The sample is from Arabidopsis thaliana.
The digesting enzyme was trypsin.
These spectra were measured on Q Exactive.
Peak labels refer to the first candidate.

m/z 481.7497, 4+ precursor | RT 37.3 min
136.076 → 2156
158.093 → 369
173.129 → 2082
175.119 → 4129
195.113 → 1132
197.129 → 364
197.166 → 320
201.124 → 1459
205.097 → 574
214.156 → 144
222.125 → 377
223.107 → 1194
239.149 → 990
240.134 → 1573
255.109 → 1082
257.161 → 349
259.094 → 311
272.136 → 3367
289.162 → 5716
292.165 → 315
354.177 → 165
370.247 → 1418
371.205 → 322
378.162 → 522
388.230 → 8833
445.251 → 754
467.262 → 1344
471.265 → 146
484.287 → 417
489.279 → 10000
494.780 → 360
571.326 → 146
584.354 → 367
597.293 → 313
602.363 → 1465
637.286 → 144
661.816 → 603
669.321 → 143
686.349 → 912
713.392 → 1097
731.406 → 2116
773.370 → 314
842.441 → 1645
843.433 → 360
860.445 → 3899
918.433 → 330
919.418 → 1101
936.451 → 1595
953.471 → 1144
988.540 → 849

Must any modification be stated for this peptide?
No modification to report.

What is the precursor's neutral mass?
1922.970 Da, found by subtracting 1.00728 from the m/z and multiplying the difference by 4.

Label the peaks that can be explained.
y1: 175.119
y2: 289.162
y3: 388.230
y4: 489.279
y5: 602.363
y6: 731.406
y7: 860.445
y8: 988.540
y8++: 494.780
b2: 257.161
b3: 370.247
b4: 484.287
b5: 571.326
b6: 686.349
b7: 773.370
b8: 936.451
b10++: 597.293
b11++: 661.816
y1-NH3: 158.093
y2-NH3: 272.136
y3-NH3: 371.205
y4-H2O: 471.265
y5-H2O: 584.354
y6-H2O: 713.392
y7-H2O: 842.441
y7-NH3: 843.433
b2-H2O: 239.149
b2-NH3: 240.134
b4-NH3: 467.262
b6-NH3: 669.321
b8-H2O: 918.433
b8-NH3: 919.418
int TV-CO: 173.129
int TV: 201.124
int EE: 259.094
int YK: 292.165
imm Y: 136.076

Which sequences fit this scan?
KQLNSDSYKEELTVNR (firm, 99%)

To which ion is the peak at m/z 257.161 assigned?
Ion: b2. m/z: 257.161. Corresponds to the first 2 residues (KQ), charge 1+.

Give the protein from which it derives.
Ras-related protein RABA5c (RABA5C, P28187), residues 180 to 195 (shared; other genes: 1).

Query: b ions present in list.
b2, b3, b4, b5, b6, b7, b8, b10 and b11.

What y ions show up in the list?
y1, y2, y3, y4, y5, y6, y7 and y8.